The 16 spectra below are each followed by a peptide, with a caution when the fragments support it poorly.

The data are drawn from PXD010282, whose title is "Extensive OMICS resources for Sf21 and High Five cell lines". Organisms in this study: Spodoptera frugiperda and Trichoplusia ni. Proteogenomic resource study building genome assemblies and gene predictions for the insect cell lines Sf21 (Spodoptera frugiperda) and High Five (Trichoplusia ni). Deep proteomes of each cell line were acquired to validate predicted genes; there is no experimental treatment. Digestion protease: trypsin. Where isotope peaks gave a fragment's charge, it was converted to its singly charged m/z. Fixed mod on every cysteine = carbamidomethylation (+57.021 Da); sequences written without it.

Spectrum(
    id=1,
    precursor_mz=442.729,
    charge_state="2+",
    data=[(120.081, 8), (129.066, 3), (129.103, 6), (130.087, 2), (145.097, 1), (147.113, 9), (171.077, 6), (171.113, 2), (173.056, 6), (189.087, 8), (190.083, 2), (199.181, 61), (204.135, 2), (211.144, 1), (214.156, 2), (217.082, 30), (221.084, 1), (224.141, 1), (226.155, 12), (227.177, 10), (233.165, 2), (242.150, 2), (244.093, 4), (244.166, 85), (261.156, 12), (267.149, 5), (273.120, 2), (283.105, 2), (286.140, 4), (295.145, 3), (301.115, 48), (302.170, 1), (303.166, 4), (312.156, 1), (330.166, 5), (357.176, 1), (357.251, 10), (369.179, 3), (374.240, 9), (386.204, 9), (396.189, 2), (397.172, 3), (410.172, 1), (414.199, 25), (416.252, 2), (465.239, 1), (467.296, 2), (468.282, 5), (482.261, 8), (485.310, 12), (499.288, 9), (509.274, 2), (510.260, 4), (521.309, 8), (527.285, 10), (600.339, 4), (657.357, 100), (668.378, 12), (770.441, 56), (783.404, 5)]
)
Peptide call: TDFFIGGK (prob. 99%)
Modifications: none; Monoisotopic mass: 883.4440 Da; Protein: Nuclear migration protein nudC (LOC113494922, A0A7E5VLS0); Location: 38-45; Taxon: Trichoplusia ni; Order not shown by the fragments: none
Ions assigned:
- imm F, 120.081
- y1-H2O, 129.103
- y1-NH3, 130.087
- y1, 147.113
- a2, 189.087
- y2, 204.135
- b2, 217.082
- y3, 261.156
- y4, 374.240
- y5, 521.309
- y6, 668.378
- y7, 783.404

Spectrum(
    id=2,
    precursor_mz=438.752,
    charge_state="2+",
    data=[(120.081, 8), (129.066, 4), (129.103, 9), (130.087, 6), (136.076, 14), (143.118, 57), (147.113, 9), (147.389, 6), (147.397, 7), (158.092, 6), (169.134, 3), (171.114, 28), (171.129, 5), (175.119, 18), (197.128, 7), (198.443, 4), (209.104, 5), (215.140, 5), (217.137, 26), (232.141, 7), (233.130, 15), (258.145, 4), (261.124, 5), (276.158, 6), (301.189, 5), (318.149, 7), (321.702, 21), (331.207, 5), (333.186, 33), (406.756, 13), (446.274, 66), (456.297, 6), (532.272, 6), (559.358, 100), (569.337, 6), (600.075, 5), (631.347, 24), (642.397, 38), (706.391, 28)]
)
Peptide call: GLM(ox)LLTGR (prob. 99%)
Modifications: oxidation on M3; Monoisotopic mass: 875.4899 Da; Protein: Glycogen debranching enzyme (LOC113495376, A0A7E5VNL0); Location: 1160-1167; Taxon: Trichoplusia ni; Order not shown by the fragments: G1-L2
Ions assigned:
- a2, 143.118
- y1-NH3, 158.092
- b2, 171.114
- y1, 175.119
- internal LT-H2O, 197.128
- internal LT, 215.140
- y2, 232.141
- b3, 318.149
- y3, 333.186
- prec-CH4SO(2+), 406.756
- y4, 446.274
- y5, 559.358
- y6-CH4SO, 642.397
- y6, 706.391

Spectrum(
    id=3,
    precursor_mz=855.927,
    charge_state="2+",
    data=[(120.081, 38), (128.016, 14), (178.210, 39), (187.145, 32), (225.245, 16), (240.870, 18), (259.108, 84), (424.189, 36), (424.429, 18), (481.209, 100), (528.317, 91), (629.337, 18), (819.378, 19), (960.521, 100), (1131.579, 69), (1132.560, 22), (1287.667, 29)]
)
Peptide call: (ac)-SFFGVGNPFSTPVGQK (prob. 90%)
Modifications: acetylation on the N-terminus; Monoisotopic mass: 1709.8413 Da; Order not shown by the fragments: S1-F3, G6-N7, P8-T11, P12-K16
Ions assigned:
- imm F, 120.081
- b2-H2O, 259.108
- b3, 424.189
- b4, 481.209
- y5, 528.317
- y9, 960.521
- y11, 1131.579
- y13, 1287.667

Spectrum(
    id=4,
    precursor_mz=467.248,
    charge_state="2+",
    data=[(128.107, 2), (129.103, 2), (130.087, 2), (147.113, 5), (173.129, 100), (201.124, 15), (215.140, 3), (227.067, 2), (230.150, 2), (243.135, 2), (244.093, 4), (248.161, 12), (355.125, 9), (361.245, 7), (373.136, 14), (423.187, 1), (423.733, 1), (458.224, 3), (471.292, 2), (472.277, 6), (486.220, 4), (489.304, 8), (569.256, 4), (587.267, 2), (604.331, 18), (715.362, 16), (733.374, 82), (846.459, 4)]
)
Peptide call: SLEDQLTK (prob. 99%)
Modifications: none; Monoisotopic mass: 932.4815 Da; Protein: Prefoldin subunit 2 (LOC113505915, A0A7E5WVM7); Location: 95-102; Taxon: Trichoplusia ni; Order not shown by the fragments: none
Ions assigned:
- y1-H2O, 129.103
- y1-NH3, 130.087
- y1, 147.113
- a2, 173.129
- b2, 201.124
- internal LT, 215.140
- y2-H2O, 230.150
- internal LE, 243.135
- internal DQ, 244.093
- y2, 248.161
- internal EDQ-H2O, 355.125
- y3, 361.245
- internal EDQ, 373.136
- y7(2+), 423.733
- internal DQLT, 458.224
- y4-H2O, 471.292
- y4-NH3, 472.277
- internal LEDQ, 486.220
- y4, 489.304
- y5, 604.331
- y6-H2O, 715.362
- y6, 733.374
- y7, 846.459

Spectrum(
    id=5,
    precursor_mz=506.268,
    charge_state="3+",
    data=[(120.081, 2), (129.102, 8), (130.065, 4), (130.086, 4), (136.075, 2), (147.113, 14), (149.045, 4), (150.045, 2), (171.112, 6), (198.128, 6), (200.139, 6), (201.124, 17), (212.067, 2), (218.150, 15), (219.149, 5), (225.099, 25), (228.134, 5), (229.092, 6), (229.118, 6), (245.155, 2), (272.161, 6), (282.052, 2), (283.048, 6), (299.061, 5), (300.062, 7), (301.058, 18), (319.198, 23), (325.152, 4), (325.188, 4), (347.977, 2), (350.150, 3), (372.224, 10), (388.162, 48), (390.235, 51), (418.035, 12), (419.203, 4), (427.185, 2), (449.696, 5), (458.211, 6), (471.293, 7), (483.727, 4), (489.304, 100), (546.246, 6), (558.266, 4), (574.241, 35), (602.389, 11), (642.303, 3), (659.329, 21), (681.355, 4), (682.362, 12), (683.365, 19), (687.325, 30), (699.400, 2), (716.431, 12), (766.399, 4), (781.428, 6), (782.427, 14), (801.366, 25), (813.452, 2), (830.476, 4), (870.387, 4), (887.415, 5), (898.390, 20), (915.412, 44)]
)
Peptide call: SHYWLNNIVATAK (prob. 99%)
Modifications: none; Monoisotopic mass: 1515.7834 Da; Protein: Bleomycin hydrolase (LOC113502864, A0A7E5WI75); Location: 136-148; Taxon: Trichoplusia ni; Order not shown by the fragments: S1-H2
Ions assigned:
- y1-H2O, 129.102
- y1-NH3, 130.086
- imm Y, 136.075
- y1, 147.113
- internal VA, 171.112
- y2-H2O, 200.139
- y2-NH3, 201.124
- y2, 218.150
- b2, 225.099
- internal LN, 228.134
- internal NN, 229.092
- y5(2+), 245.155
- internal VAT, 272.161
- y3, 319.198
- internal YW, 350.150
- y4-H2O, 372.224
- b3, 388.162
- y4, 390.235
- b7-NH3(2+), 449.696
- b7(2+), 458.211
- y5-H2O, 471.293
- y5, 489.304
- a4, 546.246
- b4, 574.241
- y6, 602.389
- a5, 659.329
- b5, 687.325
- y7-NH3, 699.400
- y7, 716.431
- b6, 801.366
- y8-NH3, 813.452
- y8, 830.476
- a7, 887.415
- b7-NH3, 898.390
- b7, 915.412

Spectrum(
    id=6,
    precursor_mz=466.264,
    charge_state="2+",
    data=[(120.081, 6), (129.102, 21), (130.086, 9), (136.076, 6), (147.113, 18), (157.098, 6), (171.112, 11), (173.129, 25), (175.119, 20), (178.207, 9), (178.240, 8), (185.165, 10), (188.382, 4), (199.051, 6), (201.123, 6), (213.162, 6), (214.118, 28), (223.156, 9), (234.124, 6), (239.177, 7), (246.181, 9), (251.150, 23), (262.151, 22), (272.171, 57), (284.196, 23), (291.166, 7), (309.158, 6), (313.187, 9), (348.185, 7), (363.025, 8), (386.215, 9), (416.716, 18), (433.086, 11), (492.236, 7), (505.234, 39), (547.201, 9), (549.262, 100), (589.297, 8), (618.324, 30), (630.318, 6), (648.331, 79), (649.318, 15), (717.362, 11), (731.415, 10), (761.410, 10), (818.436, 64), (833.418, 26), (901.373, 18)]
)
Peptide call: IGIVGGSGSGK (prob. 99%)
Modifications: none; Monoisotopic mass: 930.5134 Da; Order not shown by the fragments: G6-S7, S9-G10
Ions assigned:
- y1-H2O, 129.102
- y1-NH3, 130.086
- y1, 147.113
- b2, 171.112
- internal VGG, 214.118
- b3, 284.196
- y3, 291.166
- y4, 348.185
- y6, 492.236
- y7, 549.262
- y8-H2O, 630.318
- y8, 648.331
- y9, 761.410
- y10, 818.436

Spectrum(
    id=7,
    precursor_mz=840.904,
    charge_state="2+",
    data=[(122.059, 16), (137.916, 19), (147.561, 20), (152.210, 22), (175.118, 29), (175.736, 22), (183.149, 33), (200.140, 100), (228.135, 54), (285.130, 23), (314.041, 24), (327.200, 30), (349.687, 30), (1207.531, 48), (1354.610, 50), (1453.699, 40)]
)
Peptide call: NIVFSSGAENDMQIR (prob. 90%)
Modifications: none; Monoisotopic mass: 1679.7937 Da; Protein: Ribonuclease P protein subunit p30 (LOC113500773, A0A7E5WBA4); Location: 191-205; Taxon: Trichoplusia ni; Order not shown by the fragments: N1-I2, S5-I14
Ions assigned:
- y1, 175.118
- a2, 200.140
- b2, 228.135
- b3, 327.200
- y11, 1207.531
- y12, 1354.610
- y13, 1453.699

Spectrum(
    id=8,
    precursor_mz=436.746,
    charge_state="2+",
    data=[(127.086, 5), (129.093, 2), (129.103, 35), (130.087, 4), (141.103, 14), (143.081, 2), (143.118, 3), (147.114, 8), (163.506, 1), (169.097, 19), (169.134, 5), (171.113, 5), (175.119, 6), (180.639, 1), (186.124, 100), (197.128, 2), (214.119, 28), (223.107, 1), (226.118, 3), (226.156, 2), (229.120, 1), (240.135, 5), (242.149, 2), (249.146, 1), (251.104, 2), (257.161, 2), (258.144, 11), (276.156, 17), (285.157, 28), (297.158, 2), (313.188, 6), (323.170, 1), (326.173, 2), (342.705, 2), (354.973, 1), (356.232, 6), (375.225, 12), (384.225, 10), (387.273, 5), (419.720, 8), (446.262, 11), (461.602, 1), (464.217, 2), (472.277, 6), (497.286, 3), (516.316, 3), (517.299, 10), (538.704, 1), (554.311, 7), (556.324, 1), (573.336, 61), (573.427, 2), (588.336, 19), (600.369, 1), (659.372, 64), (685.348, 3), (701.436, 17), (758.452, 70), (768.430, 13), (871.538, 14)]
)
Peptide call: NVAAAAVEK (prob. 99%)
Modifications: none; Monoisotopic mass: 871.4763 Da; Order not shown by the fragments: N1-V2
Ions assigned:
- y1-H2O, 129.103
- y1-NH3, 130.087
- internal AA, 143.081
- internal VA-CO, 143.118
- y1, 147.114
- internal VA, 171.113
- a2, 186.124
- b2, 214.119
- internal VE, 229.120
- internal VAA, 242.149
- a3, 257.161
- y2-H2O, 258.144
- y2, 276.156
- b3, 285.157
- internal VAAA, 313.188
- y3, 375.225
- y4, 446.262
- y5, 517.299
- y6, 588.336
- y7, 659.372

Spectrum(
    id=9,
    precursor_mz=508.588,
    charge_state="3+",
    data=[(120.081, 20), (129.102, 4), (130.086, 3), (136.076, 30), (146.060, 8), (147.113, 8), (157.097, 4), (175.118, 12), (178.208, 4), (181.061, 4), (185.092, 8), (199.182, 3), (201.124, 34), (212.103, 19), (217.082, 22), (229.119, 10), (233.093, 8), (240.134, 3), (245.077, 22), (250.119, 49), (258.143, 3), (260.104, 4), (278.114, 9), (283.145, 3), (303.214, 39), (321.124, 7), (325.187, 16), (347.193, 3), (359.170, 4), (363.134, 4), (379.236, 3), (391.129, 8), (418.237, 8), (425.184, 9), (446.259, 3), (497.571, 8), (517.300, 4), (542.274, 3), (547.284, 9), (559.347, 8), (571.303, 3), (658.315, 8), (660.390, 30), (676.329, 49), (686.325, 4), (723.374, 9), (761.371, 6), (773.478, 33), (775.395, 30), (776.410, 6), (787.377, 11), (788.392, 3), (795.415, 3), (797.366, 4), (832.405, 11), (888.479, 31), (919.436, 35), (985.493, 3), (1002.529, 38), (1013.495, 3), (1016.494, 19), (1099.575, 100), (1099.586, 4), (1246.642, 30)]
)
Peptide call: NYFPNLVEEDKR (prob. 99%)
Modifications: none; Monoisotopic mass: 1522.7416 Da; Order not shown by the fragments: N1-Y2
Ions assigned:
- imm F, 120.081
- imm Y, 136.076
- y1, 175.118
- internal VE-CO, 201.124
- internal PN, 212.103
- internal ED-CO, 217.082
- internal VE, 229.119
- internal ED, 245.077
- a2, 250.119
- b2-H2O, 260.104
- b2, 278.114
- y2, 303.214
- internal PNL, 325.187
- internal FPN, 359.170
- y3, 418.237
- b3, 425.184
- y4, 547.284
- y5-H2O, 658.315
- y5, 676.329
- y6, 775.395
- y7, 888.479
- y8-NH3, 985.493
- y8, 1002.529
- y9, 1099.575
- y10, 1246.642

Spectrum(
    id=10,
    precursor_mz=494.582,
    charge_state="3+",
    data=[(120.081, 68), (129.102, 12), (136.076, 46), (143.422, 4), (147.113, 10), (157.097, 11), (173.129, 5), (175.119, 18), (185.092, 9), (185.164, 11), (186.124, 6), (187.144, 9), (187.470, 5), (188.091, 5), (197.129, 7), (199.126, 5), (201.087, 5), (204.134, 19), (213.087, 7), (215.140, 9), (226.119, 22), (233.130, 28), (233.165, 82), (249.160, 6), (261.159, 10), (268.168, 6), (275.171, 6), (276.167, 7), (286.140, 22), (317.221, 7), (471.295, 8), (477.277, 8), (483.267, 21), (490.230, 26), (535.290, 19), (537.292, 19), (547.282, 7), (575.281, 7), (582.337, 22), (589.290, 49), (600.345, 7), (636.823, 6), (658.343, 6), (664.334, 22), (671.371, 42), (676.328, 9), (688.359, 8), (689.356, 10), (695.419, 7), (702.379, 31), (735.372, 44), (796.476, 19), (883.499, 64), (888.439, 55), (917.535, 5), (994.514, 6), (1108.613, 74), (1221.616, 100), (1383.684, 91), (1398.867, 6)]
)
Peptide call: ITAFNEAAEAM(ox)LGK (prob. 99%)
Modifications: oxidation on M11; Monoisotopic mass: 1480.7232 Da; Order not shown by the fragments: I1-T2, A3-N5, A10-M11
Ions assigned:
- imm F, 120.081
- y1-H2O, 129.102
- y1, 147.113
- y2-H2O, 186.124
- a2, 187.144
- b2-H2O, 197.129
- y2, 204.134
- b2, 215.140
- b3-H2O, 268.168
- y3, 317.221
- y5-CH4SO, 471.295
- y5, 535.290
- b5, 547.282
- y6, 664.334
- y7-CH4SO, 671.371
- b6, 676.328
- y7, 735.372

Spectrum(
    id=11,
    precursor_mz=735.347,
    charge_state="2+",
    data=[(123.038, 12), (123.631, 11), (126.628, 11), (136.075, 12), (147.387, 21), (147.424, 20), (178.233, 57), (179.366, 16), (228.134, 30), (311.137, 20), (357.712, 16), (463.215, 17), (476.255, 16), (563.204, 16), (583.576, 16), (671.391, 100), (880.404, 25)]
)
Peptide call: VQQAYCLQQM(ox)GK (prob. 60%)
Ions assigned:
- imm Y, 136.075
- b2, 228.134
- y7, 880.404

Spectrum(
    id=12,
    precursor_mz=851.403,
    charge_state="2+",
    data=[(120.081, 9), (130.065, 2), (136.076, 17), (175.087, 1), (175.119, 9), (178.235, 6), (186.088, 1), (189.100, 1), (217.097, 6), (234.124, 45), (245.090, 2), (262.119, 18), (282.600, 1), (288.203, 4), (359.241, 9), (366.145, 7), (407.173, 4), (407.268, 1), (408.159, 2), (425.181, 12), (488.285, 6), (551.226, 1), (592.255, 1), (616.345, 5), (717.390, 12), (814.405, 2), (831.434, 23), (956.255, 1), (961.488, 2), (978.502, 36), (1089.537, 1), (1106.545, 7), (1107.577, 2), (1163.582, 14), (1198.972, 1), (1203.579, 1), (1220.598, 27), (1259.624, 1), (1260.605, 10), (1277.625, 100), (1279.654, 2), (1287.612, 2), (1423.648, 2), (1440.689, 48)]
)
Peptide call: NFYGGGQFNTQEAIR (prob. 99%)
Modifications: none; Monoisotopic mass: 1700.7907 Da; Protein: Uncharacterized protein LOC113508089 (LOC113508089, A0A7E5X397); Location: 299-313; Taxon: Trichoplusia ni; Order not shown by the fragments: N1-F2, G6-Q7
Ions assigned:
- imm F, 120.081
- imm Y, 136.076
- y1, 175.119
- internal GQ, 186.088
- a2, 234.124
- b2-NH3, 245.090
- b2, 262.119
- y2, 288.203
- y3, 359.241
- b3-H2O, 407.173
- b3-NH3, 408.159
- b3, 425.181
- y4, 488.285
- y5, 616.345
- y6, 717.390
- y7-NH3, 814.405
- y7, 831.434
- y8, 978.502
- y9-NH3, 1089.537
- y10, 1163.582
- y11-NH3, 1203.579
- y11, 1220.598
- y12-H2O, 1259.624
- y12-NH3, 1260.605
- y12, 1277.625
- y13-NH3, 1423.648
- y13, 1440.689

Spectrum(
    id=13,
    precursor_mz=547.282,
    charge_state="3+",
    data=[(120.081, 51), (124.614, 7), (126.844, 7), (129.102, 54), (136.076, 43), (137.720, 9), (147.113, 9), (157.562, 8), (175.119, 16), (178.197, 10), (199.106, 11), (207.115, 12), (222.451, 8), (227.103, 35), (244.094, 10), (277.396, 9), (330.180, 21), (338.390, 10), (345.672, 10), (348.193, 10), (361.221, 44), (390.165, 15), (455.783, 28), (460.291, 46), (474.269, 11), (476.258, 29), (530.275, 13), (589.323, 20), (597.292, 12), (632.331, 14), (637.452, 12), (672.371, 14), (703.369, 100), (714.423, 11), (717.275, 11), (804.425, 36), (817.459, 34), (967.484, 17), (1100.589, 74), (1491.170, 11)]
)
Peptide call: ISFVPEYTNEVVSR (prob. 99%)
Modifications: none; Monoisotopic mass: 1638.8253 Da; Protein: Ubiquitin carboxyl-terminal hydrolase (LOC113503645, A0A7E5WL51); Location: 655-668; Taxon: Trichoplusia ni; Order not shown by the fragments: I1-F3, P5-E6, V12-S13
Ions assigned:
- imm F, 120.081
- imm Y, 136.076
- y1, 175.119
- internal PE-CO, 199.106
- internal PE, 227.103
- internal NE, 244.094
- b3-H2O, 330.180
- b3, 348.193
- y3, 361.221
- internal PEY, 390.165
- y4, 460.291
- y5, 589.323
- y10(2+), 597.292
- y6, 703.369
- y7, 804.425
- y8, 967.484

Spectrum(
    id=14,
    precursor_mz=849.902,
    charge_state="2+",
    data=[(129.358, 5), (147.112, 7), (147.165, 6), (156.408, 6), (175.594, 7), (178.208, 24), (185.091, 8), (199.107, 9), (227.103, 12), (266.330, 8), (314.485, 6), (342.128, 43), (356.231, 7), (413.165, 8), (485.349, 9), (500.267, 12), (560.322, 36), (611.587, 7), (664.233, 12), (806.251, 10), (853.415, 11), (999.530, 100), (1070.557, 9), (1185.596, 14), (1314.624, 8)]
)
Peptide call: EASPEDAPDQVWQVK (prob. 90%)
Modifications: none; Monoisotopic mass: 1697.7897 Da; Protein: Venom dipeptidyl peptidase 4 (LOC113501552, A0A7E5WD01); Location: 70-84; Taxon: Trichoplusia ni; Order not shown by the fragments: E1-P4, P8-V11, W12-V14
Ions assigned:
- y1, 147.112
- internal SP, 185.091
- internal PE-CO, 199.107
- internal PE, 227.103
- internal PED, 342.128
- y3-H2O, 356.231
- internal PEDA, 413.165
- y8(2+), 500.267
- y4, 560.322
- y8, 999.530
- y9, 1070.557
- y10, 1185.596
- y11, 1314.624

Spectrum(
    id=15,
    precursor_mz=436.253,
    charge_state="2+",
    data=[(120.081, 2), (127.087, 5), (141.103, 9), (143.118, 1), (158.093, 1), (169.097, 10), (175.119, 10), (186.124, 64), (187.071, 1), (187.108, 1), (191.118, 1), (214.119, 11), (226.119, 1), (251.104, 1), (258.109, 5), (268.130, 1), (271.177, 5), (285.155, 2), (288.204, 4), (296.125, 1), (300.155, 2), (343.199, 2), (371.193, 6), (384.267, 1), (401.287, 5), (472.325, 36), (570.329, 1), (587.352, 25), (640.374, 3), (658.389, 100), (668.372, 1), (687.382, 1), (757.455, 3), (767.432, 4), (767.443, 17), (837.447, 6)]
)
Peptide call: NVADALIR (prob. 99%)
Modifications: none; Monoisotopic mass: 870.4923 Da; Order not shown by the fragments: none
Ions assigned:
- y1-NH3, 158.093
- y1, 175.119
- a2, 186.124
- internal AD, 187.071
- b2, 214.119
- internal ADA, 258.109
- b3-NH3, 268.130
- y2-NH3, 271.177
- b3, 285.155
- y2, 288.204
- internal DAL, 300.155
- internal ADAL, 371.193
- y3, 401.287
- y4, 472.325
- y5-NH3, 570.329
- y5, 587.352
- y6-H2O, 640.374
- y6, 658.389
- y7, 757.455

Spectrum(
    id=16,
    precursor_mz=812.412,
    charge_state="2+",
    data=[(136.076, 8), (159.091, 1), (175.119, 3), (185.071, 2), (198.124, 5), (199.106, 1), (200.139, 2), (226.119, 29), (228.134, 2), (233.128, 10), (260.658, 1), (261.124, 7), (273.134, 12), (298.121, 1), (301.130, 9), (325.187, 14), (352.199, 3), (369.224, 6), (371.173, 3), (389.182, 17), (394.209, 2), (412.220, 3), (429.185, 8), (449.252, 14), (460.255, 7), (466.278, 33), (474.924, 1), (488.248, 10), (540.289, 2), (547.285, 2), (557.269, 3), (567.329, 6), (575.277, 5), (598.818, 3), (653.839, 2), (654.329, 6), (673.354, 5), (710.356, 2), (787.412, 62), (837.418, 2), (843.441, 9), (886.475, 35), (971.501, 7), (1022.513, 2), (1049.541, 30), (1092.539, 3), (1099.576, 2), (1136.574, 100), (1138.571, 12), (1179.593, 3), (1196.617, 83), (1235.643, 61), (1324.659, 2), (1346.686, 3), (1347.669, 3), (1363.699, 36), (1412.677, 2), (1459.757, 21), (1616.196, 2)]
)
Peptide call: YPQVSYVGYTPPPR (prob. 99%)
Modifications: none; Monoisotopic mass: 1622.8093 Da; Order not shown by the fragments: Y1-P2, G8-Y9
Ions assigned:
- imm Y, 136.076
- y1, 175.119
- internal PQ-CO, 198.124
- internal TP, 199.106
- internal QV-CO, 200.139
- internal PQ, 226.119
- internal QV, 228.134
- a2, 233.128
- b2, 261.124
- internal PQV, 325.187
- y3-NH3, 352.199
- y3, 369.224
- b3-H2O, 371.173
- b3, 389.182
- y7(2+), 394.209
- internal PQVS, 412.220
- y4-NH3, 449.252
- a4, 460.255
- y4, 466.278
- b4, 488.248
- a5, 547.285
- b5-H2O, 557.269
- y5, 567.329
- b5, 575.277
- y12-H2O(2+), 673.354
- y7, 787.412
- b7, 837.418
- y8, 886.475
- y9, 1049.541
- y10, 1136.574
- y11, 1235.643
- y12-NH3, 1346.686
- y12, 1363.699